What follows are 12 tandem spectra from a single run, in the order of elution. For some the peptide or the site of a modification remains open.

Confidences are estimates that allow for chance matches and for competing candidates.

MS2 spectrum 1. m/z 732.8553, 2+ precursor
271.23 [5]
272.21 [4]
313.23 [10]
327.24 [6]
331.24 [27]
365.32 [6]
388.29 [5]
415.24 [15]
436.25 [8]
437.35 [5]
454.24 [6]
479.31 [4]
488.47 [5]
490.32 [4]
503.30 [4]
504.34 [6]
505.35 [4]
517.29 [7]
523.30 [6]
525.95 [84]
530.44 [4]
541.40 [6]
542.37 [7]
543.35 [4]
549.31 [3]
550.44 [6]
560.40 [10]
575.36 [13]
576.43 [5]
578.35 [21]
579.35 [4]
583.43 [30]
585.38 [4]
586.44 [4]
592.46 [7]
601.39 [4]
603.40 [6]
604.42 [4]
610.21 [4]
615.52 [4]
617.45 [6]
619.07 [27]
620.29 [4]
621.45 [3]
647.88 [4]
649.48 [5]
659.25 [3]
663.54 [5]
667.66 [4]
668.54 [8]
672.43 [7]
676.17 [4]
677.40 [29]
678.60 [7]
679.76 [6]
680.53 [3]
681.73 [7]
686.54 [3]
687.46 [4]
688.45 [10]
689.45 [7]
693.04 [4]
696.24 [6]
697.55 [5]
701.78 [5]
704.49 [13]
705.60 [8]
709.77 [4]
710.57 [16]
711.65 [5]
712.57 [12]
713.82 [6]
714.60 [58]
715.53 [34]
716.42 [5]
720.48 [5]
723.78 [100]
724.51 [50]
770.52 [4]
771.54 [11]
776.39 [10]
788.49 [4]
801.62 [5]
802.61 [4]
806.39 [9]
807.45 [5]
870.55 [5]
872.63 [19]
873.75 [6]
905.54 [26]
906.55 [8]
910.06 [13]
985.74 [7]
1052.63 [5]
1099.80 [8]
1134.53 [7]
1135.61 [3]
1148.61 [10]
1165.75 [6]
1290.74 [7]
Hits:
1. [+57.0215]-IEDYVVENDRR, probability 75%
Marked peaks:
* 313.23 = y2-H2O
* 331.24 = y2
* 415.24 = b3
* 525.95 = y8^2
* 542.37 = y4-H2O
* 560.40 = y4
* 578.35 = b4
* 579.35 = b4 M+1
* 583.43 = y9^2
* 677.40 = b5
* 723.78 = prec-H2O^2
* 770.52 = y6-H2O
* 771.54 = y6-NH3
* 776.39 = b6
* 788.49 = y6
* 870.55 = y7-NH3
* 905.54 = b7
* 906.55 = b7 M+1
* 1134.53 = b9
* 1135.61 = b9 M+1
* 1148.61 = y9-NH3
* 1290.74 = b10

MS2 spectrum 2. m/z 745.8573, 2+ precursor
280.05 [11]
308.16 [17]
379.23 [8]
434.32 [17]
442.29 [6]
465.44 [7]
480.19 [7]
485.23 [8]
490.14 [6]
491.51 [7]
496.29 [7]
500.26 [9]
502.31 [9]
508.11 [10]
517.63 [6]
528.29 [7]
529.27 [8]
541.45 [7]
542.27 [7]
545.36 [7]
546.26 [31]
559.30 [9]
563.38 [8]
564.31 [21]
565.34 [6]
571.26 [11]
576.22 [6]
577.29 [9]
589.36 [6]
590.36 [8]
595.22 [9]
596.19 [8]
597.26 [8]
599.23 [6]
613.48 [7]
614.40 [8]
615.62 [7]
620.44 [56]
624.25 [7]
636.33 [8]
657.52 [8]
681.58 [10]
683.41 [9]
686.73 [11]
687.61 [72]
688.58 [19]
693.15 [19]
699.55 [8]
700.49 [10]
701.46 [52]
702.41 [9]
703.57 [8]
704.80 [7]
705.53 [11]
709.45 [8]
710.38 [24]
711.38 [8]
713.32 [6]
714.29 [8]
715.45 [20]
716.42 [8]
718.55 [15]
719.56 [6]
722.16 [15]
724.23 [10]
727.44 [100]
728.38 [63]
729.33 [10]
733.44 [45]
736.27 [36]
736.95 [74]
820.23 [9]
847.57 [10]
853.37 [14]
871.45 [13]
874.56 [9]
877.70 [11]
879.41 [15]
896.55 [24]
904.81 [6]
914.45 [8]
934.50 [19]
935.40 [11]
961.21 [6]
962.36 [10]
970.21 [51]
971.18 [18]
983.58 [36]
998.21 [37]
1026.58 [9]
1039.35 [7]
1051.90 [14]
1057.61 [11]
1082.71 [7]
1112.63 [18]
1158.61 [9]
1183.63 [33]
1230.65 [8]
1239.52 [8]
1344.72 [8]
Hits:
1. [+57.0215]-SYAESYLGETVSK, probability 30%
Marked peaks:
* 308.16 = b2
* 379.23 = b3
* 434.32 = y4
* 480.19 = a4
* 508.11 = b4
* 545.36 = y5-H2O
* 563.38 = y5
* 577.29 = b5-H2O
* 595.22 = b5
* 620.44 = y6
* 715.45 = y7-H2O
* 733.44 = y7
* 736.95 = prec-H2O^2
* 853.37 = b7-H2O
* 871.45 = b7
* 896.55 = y8
* 983.58 = y9
* 1057.61 = b9
* 1112.63 = y10
* 1158.61 = b10
* 1183.63 = y11
* 1239.52 = b11-H2O
* 1344.72 = b12

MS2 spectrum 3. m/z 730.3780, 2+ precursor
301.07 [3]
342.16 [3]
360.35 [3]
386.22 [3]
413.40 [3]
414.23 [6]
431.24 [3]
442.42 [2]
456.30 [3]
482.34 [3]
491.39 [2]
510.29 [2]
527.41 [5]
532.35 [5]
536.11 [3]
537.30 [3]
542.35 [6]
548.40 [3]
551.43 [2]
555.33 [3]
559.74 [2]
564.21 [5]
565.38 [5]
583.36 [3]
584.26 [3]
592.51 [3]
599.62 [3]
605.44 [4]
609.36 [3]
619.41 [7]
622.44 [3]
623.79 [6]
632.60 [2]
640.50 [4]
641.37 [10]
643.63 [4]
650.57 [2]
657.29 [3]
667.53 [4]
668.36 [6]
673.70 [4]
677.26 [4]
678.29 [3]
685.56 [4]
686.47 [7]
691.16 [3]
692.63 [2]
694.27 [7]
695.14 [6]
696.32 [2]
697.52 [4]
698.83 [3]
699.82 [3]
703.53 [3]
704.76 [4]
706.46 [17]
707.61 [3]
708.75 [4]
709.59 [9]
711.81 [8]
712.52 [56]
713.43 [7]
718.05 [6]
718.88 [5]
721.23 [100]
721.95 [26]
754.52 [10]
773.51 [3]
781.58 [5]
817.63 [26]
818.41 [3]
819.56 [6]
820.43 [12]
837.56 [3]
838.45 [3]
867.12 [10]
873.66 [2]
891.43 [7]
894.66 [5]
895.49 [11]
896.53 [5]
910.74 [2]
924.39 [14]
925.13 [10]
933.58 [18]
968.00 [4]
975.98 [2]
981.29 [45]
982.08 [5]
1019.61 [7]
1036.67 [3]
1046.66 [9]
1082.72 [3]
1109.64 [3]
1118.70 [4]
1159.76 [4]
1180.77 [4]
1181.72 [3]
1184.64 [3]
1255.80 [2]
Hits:
1. [+57.0215]-AGDIINISSTAGQR, probability 70%
Marked peaks:
* 360.35 = y3
* 431.24 = y4
* 527.41 = b5
* 532.35 = y5
* 619.41 = y6
* 641.37 = b6
* 706.46 = y7
* 707.61 = y7 M+1
* 721.23 = prec-H2O^2
* 754.52 = b7
* 819.56 = y8
* 933.58 = y9
* 1046.66 = y10
* 1082.72 = b11-H2O
* 1159.76 = y11

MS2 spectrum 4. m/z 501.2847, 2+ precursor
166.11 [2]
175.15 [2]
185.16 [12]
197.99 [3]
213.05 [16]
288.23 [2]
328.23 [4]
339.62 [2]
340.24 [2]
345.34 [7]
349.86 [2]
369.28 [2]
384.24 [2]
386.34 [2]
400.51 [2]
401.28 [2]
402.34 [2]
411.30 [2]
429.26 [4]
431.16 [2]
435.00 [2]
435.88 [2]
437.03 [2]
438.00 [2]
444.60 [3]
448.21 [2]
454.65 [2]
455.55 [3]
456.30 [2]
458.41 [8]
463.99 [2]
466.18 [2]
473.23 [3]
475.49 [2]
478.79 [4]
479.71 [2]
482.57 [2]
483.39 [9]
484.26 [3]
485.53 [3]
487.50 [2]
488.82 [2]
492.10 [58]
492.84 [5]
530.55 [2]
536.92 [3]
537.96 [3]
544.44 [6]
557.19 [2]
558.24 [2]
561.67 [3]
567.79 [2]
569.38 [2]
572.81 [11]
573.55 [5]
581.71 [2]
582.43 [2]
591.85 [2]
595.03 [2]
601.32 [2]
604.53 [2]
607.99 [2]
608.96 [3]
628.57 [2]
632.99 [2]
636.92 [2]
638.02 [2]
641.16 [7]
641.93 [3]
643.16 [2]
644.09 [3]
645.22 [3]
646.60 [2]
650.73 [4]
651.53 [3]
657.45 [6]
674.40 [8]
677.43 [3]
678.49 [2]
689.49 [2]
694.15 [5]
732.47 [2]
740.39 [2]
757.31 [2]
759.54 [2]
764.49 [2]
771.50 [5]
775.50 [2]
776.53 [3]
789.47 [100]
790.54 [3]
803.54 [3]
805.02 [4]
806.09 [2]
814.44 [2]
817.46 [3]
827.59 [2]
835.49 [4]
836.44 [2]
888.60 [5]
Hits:
1. LVDTDIGLR, probability 99%
Explained intensity: 52%
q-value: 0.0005
Protein: Septum site-determining protein MinD (minD, Q01464)
Protein positions: 36-44
Protein's organism: Bacillus subtilis
Marked peaks:
* 185.16 = a2
* 213.05 = b2
* 345.34 = y3
* 429.26 = b4
* 458.41 = y4
* 492.10 = prec-H2O^2
* 544.44 = b5
* 573.55 = y5
* 674.40 = y6
* 771.50 = y7-H2O
* 789.47 = y7
* 790.54 = y7 M+1
* 827.59 = b8
* 888.60 = y8

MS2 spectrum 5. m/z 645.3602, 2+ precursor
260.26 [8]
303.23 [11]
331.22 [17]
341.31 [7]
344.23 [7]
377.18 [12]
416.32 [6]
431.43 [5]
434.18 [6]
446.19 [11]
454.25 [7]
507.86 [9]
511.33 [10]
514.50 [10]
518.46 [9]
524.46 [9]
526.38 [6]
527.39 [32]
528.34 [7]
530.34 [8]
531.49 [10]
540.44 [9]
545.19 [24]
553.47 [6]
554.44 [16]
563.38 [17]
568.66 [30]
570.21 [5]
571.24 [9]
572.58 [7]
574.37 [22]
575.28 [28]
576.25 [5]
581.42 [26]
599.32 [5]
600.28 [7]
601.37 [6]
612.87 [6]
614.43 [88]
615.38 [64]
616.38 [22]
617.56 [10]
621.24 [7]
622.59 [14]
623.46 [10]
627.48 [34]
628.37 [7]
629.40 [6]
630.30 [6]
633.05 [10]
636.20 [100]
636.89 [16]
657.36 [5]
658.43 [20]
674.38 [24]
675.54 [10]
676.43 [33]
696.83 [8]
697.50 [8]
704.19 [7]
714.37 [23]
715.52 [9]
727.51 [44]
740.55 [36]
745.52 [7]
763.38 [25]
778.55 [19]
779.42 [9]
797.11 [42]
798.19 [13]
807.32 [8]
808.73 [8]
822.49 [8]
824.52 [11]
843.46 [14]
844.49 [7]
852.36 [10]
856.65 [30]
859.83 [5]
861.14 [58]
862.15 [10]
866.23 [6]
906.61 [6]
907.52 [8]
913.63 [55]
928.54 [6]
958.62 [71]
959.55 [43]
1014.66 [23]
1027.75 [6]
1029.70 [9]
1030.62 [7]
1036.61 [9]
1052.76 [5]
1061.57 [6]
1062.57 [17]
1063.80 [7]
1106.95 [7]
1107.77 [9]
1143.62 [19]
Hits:
1. GAFTGEISPVALK, probability 99%
Explained intensity: 37%
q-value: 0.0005
Protein: Triosephosphate isomerase (tpiA, P27876)
Protein positions: 72-84
Protein's organism: Bacillus subtilis
Marked peaks:
* 260.26 = y2
* 331.22 = y3
* 377.18 = b4
* 416.32 = b5-H2O
* 434.18 = b5
* 507.86 = y10^2
* 527.39 = y5
* 528.34 = y5 M+1
* 545.19 = b6-H2O
* 563.38 = b6
* 581.42 = y11^2
* 614.43 = y6
* 636.20 = prec-H2O^2
* 658.43 = b7-H2O
* 676.43 = b7
* 727.51 = y7
* 745.52 = b8-H2O
* 763.38 = b8
* 856.65 = y8
* 913.63 = y9
* 1014.66 = y10
* 1030.62 = b11
* 1143.62 = b12

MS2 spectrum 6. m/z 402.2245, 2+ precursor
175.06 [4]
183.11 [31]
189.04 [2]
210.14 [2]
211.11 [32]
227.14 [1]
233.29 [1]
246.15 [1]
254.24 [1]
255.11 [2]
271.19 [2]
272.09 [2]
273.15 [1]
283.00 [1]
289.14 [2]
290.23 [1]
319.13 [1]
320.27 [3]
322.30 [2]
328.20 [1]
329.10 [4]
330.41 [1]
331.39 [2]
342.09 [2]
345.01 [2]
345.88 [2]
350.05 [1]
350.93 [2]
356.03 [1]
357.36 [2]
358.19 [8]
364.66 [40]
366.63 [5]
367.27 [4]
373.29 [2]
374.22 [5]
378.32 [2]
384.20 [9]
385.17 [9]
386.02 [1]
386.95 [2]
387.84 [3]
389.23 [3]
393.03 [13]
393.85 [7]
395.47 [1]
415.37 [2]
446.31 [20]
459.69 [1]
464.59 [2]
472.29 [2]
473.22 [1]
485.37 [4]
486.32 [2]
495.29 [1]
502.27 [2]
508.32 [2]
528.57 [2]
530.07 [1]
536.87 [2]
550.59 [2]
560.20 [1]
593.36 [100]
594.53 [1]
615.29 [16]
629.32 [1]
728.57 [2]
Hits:
1. [+26.0157]-ALFGVDR, probability 80%
Marked peaks:
* 175.06 = y1
* 183.11 = a2
* 211.11 = b2
* 272.09 = y2-H2O
* 358.19 = b3
* 389.23 = y3
* 393.03 = prec-H2O^2
* 446.31 = y4
* 593.36 = y5
* 594.53 = y5 M+1

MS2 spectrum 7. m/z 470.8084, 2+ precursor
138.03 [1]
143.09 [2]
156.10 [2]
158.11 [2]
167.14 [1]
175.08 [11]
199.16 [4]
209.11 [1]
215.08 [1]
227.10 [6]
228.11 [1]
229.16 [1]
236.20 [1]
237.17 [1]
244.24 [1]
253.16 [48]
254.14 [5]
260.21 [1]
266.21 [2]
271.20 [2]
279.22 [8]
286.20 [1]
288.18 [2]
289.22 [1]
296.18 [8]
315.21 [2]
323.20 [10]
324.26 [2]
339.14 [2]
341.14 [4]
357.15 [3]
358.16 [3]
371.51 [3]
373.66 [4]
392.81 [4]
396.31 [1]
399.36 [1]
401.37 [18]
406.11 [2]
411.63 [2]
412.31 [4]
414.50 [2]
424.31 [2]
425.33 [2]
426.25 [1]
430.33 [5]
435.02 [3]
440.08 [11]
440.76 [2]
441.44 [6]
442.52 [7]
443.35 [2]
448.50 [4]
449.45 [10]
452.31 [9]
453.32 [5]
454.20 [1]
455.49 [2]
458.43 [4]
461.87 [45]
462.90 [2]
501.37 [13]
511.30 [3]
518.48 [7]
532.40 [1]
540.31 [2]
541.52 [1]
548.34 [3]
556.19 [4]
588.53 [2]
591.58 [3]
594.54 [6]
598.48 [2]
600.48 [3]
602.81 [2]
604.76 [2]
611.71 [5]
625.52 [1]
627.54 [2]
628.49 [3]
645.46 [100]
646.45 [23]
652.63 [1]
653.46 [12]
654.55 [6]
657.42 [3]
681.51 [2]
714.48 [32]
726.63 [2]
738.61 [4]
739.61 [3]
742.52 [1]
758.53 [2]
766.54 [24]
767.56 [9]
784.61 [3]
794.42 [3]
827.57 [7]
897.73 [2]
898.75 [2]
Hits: unassigned

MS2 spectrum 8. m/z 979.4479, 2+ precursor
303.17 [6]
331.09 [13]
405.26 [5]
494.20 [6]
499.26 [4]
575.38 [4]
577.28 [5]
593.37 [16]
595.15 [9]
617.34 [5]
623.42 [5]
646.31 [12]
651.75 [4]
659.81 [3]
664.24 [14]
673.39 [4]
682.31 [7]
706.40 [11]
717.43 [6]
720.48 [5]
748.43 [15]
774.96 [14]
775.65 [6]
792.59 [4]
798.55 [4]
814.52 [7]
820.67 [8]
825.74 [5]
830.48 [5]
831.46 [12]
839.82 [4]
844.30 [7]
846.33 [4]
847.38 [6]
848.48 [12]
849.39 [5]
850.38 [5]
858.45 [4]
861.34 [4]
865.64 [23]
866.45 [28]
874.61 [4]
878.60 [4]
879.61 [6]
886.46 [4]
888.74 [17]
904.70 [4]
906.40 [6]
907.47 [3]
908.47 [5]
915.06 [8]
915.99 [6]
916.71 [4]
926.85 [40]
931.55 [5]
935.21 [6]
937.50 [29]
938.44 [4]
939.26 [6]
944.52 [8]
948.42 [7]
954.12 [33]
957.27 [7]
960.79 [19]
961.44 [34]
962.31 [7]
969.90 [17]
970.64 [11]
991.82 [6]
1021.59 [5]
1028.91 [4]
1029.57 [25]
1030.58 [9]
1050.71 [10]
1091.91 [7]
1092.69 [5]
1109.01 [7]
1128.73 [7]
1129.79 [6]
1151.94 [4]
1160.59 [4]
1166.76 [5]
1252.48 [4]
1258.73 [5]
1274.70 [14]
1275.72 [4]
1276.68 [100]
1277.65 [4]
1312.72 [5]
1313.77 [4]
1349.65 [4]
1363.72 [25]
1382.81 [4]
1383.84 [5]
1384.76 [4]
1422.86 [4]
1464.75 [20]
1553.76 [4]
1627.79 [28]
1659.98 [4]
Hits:
1. [+57.0215]-C[+57.0215]IYTSPEIAC[+57.0215]IGMTER, probability 75%
Marked peaks:
* 303.17 = a2
* 331.09 = b2
* 405.26 = y3
* 494.20 = b3
* 575.38 = y5-H2O
* 577.28 = b4-H2O
* 593.37 = y5
* 595.15 = b4
* 664.24 = b5-H2O
* 682.31 = b5
* 706.40 = y6
* 814.52 = y14^2
* 848.48 = y7-H2O
* 866.45 = y7
* 908.47 = b7
* 937.50 = y8
* 938.44 = y8 M+1
* 970.64 = prec-H2O^2
* 1021.59 = b8
* 1050.71 = y9
* 1258.73 = y11-H2O
* 1276.68 = y11
* 1277.65 = y11 M+1
* 1363.72 = y12
* 1464.75 = y13
* 1553.76 = b13
* 1627.79 = y14

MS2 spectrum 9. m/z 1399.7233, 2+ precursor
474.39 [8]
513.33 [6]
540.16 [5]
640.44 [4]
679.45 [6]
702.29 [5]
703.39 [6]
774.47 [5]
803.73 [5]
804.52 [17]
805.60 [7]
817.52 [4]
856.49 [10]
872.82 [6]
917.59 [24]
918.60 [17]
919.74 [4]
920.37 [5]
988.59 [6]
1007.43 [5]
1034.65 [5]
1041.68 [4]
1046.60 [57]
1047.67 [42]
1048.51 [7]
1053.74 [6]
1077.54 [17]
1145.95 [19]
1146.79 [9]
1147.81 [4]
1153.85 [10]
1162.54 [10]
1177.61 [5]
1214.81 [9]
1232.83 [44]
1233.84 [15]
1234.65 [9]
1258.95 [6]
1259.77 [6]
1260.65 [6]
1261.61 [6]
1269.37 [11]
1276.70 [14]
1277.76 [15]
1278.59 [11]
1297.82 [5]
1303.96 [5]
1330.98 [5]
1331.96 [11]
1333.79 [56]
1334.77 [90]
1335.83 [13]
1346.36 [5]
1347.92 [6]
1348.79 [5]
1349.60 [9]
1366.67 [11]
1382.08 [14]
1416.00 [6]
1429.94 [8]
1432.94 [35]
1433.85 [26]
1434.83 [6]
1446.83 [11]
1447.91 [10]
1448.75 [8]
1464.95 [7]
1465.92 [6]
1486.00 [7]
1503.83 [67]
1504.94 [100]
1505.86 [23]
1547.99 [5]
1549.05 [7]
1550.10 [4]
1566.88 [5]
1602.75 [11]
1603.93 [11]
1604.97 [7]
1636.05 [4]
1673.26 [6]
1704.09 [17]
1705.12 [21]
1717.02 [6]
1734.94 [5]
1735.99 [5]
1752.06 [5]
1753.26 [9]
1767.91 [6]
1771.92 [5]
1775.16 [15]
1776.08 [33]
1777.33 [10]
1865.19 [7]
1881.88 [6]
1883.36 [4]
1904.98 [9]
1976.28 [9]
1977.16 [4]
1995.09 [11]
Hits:
1. IFN[+0.9840]TYGPTEATVAVTSVEITNDVISR, probability 90%
Explained intensity: 49%
Protein: D-alanine--D-alanyl carrier protein ligase (dltA, P39581)
Protein positions: 289-314
Protein's organism: Bacillus subtilis
Marked peaks:
* 474.39 = y4
* 640.44 = b5
* 679.45 = b6-H2O
* 703.39 = y6
* 804.52 = y7
* 805.60 = y7 M+1
* 917.59 = y8
* 918.60 = y8 M+1
* 1007.43 = b9-NH3
* 1046.60 = y9
* 1047.67 = y9 M+1
* 1077.54 = b10-H2O
* 1145.95 = y10
* 1146.79 = y10 M+1
* 1214.81 = y11-H2O
* 1232.83 = y11
* 1233.84 = y11 M+1
* 1277.76 = b12-H2O
* 1333.79 = y12
* 1349.60 = b13-NH3
* 1366.67 = b13
* 1432.94 = y13
* 1433.85 = y13 M+1
* 1486.00 = y14-H2O
* 1503.83 = y14
* 1566.88 = b15
* 1602.75 = y15
* 1603.93 = y15 M+1
* 1636.05 = b16-H2O
* 1704.09 = y16
* 1705.12 = y16 M+1
* 1734.94 = b17-H2O
* 1775.16 = y17
* 1881.88 = b18
* 1995.09 = b19

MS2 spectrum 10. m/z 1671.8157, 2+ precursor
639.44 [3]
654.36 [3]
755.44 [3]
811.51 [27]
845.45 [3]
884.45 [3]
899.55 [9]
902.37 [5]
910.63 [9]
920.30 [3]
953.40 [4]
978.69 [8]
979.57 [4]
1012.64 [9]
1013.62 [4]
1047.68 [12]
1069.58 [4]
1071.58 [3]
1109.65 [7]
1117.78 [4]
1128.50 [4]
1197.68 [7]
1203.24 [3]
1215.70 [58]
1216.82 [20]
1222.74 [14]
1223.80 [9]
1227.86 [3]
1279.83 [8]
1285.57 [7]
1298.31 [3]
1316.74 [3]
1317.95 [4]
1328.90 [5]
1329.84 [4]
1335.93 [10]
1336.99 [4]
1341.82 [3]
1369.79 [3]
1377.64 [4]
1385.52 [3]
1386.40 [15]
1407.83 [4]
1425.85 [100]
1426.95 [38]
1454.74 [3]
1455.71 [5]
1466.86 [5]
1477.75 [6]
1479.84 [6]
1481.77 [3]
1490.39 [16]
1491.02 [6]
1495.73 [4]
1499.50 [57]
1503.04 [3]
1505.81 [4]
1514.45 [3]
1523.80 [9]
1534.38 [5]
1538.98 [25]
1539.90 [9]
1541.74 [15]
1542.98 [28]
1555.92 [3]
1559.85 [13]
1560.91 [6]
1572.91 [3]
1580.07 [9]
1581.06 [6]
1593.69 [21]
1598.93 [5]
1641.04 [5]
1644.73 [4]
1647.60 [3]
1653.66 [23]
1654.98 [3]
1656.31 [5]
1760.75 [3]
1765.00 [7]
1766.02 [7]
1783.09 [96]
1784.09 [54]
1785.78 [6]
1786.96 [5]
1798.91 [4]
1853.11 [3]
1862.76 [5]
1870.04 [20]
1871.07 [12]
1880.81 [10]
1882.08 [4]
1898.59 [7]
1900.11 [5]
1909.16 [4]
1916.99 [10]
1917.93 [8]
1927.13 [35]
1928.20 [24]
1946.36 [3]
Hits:
1. GVTSPETTFSTC[+57.0215]FGSPFLPLPAHVYAEMLGK isolated at M+1, probability 99%
Explained intensity: 70%
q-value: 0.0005
Protein: Phosphoenolpyruvate carboxykinase (ATP) (pckA, P54418)
Protein positions: 382-412
Protein's organism: Bacillus subtilis
Marked peaks:
* 654.36 = b7-H2O
* 755.44 = b8-H2O
* 811.51 = y7
* 910.63 = y8
* 1047.68 = y9
* 1117.78 = y20^2
* 1197.68 = y11-H2O
* 1215.70 = y11
* 1216.82 = y11 M+1
* 1328.90 = y12
* 1329.84 = y12 M+1
* 1335.93 = y24^2
* 1386.40 = y25^2
* 1407.83 = y13-H2O
* 1425.85 = y13
* 1426.95 = y13 M+1
* 1454.74 = b14-H2O
* 1490.39 = y27-H2O^2
* 1499.50 = y27^2
* 1538.98 = y14
* 1539.90 = y14 M+1
* 1541.74 = b15-H2O
* 1542.98 = y28^2
* 1559.85 = b15
* 1560.91 = b15 M+1
* 1593.69 = y29^2
* 1765.00 = y16-H2O
* 1783.09 = y16
* 1784.09 = y16 M+1
* 1853.11 = y17-NH3
* 1870.04 = y17
* 1871.07 = y17 M+1
* 1909.16 = y18-H2O
* 1916.99 = b18
* 1917.93 = b18 M+1
* 1927.13 = y18
* 1928.20 = y18 M+1

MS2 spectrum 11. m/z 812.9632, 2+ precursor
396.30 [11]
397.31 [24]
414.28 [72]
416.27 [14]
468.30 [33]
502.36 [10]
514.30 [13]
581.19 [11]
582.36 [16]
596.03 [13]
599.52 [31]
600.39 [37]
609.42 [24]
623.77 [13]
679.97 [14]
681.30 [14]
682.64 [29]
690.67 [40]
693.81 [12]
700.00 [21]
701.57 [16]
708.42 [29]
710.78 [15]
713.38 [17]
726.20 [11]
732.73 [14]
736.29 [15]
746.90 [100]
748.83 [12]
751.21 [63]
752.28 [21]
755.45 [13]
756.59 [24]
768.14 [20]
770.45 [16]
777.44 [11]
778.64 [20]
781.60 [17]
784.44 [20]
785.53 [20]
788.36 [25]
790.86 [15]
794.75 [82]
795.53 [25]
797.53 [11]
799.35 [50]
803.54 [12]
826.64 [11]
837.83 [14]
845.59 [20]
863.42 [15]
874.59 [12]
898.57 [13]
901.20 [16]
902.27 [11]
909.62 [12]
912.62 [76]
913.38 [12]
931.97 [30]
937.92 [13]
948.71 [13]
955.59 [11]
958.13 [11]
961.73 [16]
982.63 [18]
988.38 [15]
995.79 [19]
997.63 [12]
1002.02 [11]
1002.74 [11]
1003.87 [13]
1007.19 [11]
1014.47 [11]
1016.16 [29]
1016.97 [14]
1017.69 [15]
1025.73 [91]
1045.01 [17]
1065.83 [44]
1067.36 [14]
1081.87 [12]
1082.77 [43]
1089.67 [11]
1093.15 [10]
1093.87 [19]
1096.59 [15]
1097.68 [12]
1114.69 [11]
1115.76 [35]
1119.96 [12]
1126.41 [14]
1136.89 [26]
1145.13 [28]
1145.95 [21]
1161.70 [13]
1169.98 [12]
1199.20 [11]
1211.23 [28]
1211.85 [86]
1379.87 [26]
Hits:
1. [+57.0215]-IVSVTLELLGEPALN, probability 70%
Marked peaks:
* 396.30 = y4-H2O
* 397.31 = y4-NH3
* 414.28 = y4
* 582.36 = y6-H2O
* 600.39 = y6
* 713.38 = y7
* 826.64 = y8
* 912.62 = b8
* 955.59 = y9
* 1025.73 = b9
* 1082.77 = b10
* 1211.85 = b11
* 1379.87 = b13

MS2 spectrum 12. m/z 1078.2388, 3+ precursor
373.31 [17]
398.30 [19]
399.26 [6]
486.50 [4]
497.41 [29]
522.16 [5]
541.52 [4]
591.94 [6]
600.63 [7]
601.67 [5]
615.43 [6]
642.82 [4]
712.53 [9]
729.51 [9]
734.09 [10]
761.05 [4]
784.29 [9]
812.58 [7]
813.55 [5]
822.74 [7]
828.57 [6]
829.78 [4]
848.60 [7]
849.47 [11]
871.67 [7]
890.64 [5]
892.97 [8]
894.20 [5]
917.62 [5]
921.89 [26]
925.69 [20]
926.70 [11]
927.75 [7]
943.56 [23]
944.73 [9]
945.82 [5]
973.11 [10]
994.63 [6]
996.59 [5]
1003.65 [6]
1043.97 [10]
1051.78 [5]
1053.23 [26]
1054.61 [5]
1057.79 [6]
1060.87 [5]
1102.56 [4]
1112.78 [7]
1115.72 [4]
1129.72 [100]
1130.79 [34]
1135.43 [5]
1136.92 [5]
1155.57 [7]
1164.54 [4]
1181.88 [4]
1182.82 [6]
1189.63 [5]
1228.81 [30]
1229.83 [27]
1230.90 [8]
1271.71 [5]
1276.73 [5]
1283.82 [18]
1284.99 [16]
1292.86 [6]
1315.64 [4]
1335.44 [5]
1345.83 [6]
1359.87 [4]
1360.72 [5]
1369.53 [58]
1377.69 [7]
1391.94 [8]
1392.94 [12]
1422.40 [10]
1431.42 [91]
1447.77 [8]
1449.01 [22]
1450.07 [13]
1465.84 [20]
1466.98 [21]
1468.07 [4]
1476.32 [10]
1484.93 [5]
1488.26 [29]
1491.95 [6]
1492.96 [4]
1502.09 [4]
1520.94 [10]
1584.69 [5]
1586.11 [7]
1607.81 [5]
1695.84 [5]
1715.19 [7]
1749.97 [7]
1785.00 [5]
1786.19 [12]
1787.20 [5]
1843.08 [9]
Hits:
1. [+57.0215]-ILNVPFAIADATSLTEAGYVGEDVENILLK, probability 75%
Marked peaks:
* 373.31 = y3
* 398.30 = b3
* 399.26 = b3 M+1
* 486.50 = y4
* 497.41 = b4
* 600.63 = y5
* 712.53 = y6-NH3
* 729.51 = y6
* 784.29 = b15-H2O^2
* 812.58 = b7
* 828.57 = y7
* 848.60 = b16-H2O^2
* 921.89 = b18^2
* 925.69 = b8
* 926.70 = b8 M+1
* 943.56 = y8
* 944.73 = y8 M+1
* 996.59 = b9
* 1112.78 = y10-NH3
* 1129.72 = y10
* 1130.79 = y10 M+1
* 1182.82 = b11
* 1228.81 = y11
* 1229.83 = y11 M+1
* 1283.82 = b12
* 1284.99 = b12 M+1
* 1391.94 = y12
* 1449.01 = y13
* 1450.07 = y13 M+1
* 1465.84 = b14-H2O
* 1749.97 = y16
* 1785.00 = b17

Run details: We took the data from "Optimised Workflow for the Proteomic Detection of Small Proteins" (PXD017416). Source species: Bacillus subtilis subsp. subtilis str. 168. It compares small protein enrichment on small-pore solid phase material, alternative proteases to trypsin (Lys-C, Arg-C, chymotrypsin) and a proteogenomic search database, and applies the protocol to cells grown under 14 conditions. The sample: strain: 168 trp+; material: cells; extract: trypsin digest; method: LTQ Orbitrap Elite, CID. Proteins were digested with trypsin. Fragmented using CID. Expect fragment mass errors of up to 0.5 m/z.